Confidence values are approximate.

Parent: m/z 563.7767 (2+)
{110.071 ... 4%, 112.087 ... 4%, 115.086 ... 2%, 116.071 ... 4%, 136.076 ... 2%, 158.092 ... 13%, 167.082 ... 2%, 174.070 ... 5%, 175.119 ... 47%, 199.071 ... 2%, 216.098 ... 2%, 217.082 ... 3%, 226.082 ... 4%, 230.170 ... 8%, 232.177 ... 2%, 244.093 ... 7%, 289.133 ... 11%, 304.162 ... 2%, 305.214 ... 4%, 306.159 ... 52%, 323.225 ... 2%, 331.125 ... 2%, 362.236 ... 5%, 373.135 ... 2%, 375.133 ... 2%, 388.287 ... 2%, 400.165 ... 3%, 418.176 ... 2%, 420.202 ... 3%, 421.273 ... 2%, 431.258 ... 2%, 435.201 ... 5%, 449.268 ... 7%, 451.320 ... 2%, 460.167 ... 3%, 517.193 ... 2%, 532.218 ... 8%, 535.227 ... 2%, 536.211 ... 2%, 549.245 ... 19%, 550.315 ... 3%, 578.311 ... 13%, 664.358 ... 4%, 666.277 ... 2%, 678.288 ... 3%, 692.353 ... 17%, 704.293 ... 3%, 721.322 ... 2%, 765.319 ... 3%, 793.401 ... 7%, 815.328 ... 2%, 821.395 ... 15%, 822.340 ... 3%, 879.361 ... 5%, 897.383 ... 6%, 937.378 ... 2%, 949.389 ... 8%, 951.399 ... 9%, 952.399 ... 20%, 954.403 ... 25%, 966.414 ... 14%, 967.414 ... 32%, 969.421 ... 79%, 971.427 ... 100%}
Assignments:
y2: 306.159
y1: 175.119
y4: 549.245
b4: 692.353
b5: 821.395
y1-NH3: 158.092
b3: 578.311
y2-NH3: 289.133
y4-NH3: 532.218
a5: 793.401
b2: 449.268
b1: 362.236
y3: 435.201
imm. R-NH3: 112.087
a4: 664.358
whole tag: 305.214
a3: 550.315
internal-SENE: 460.167
y6: 765.319
y5: 678.288
b2-H2O: 431.258
internal-NEM: 375.133
internal-ENE: 373.135
y3-NH3: 418.176
internal-SEN: 331.125
a2: 421.273
Leading candidate: [TMTpro]-GSENEMR [99%]
Mods: a TMTpro tag on the N-terminus
Formula: C38[13C]7H76N12[15N]2O17S
Neutral mass: 1125.539 Da
Residues whose order the peaks leave open: none

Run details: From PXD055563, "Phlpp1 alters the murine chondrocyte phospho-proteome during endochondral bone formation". Derived from Mus musculus. Experimental condition: material: chondrocytes; extract: total protein (unenriched); fraction: 08. Proteins were proteolysed with trypsin. These spectra were measured on Orbitrap Fusion Lumos.